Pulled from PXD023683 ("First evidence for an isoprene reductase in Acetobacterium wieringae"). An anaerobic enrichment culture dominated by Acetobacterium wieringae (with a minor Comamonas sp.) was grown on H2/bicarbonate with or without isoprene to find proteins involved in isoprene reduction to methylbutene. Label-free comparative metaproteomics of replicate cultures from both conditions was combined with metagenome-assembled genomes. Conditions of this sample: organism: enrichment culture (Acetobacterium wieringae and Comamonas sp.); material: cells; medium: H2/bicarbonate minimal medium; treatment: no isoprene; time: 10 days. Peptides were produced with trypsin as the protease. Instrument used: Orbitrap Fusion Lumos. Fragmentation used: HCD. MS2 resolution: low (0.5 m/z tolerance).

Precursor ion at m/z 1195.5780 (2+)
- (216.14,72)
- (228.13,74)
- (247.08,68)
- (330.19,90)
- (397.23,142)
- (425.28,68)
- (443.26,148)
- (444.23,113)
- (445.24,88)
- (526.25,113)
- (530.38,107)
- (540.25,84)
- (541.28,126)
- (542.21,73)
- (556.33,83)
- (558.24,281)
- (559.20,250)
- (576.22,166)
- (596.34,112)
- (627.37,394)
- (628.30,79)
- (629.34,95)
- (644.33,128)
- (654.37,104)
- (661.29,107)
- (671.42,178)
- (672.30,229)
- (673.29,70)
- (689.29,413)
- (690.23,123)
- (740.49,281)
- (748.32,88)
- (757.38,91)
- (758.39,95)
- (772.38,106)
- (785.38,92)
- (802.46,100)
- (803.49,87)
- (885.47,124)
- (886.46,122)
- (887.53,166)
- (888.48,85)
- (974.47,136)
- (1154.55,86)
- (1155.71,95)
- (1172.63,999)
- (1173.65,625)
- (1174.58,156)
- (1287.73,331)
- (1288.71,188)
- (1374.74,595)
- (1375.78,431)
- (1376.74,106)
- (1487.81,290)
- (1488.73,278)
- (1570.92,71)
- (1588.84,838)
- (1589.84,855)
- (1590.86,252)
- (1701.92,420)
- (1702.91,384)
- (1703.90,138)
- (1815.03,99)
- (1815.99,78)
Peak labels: y3 at 397.23; y4 at 526.25; y5 at 627.37; y6 at 740.49; y7 at 887.53; y8 at 974.47; y10 at 1172.63; y11 at 1287.73; y11++ at 644.33; y12 at 1374.74; y13 at 1487.81; y14 at 1588.84; y15 at 1701.92; y16 at 1815.03; b2 at 247.08; b5 at 576.22; b6 at 689.29; b7 at 802.46; y10-H2O at 1154.55; y10-NH3 at 1155.71; y14-H2O at 1570.92; b5-H2O at 558.24; b6-H2O at 671.42; b6-NH3 at 672.30; b7-NH3 at 785.38; b8-H2O at 885.47; a6 at 661.29; y5 13C at 628.30; b6-NH3 13C at 673.29; b6 13C at 690.23; y7 13C at 888.48; y10 13C at 1173.65; y11 13C at 1288.71; y12 13C at 1375.78; y13 13C at 1488.73; y14 13C at 1589.84; y15 13C at 1702.91; y16 13C at 1815.99
Proposed peptide: MDSQNLITLSDPTSFITESYK - near certain
Modifications: none
Molecular formula: C104H164N24O38S
Calculated mass: 2389.1359 Da
Precursor error: +2.3 ppm
Share of listed intensity explained: 78%
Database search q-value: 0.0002
Neutral mass: 2389.141 Da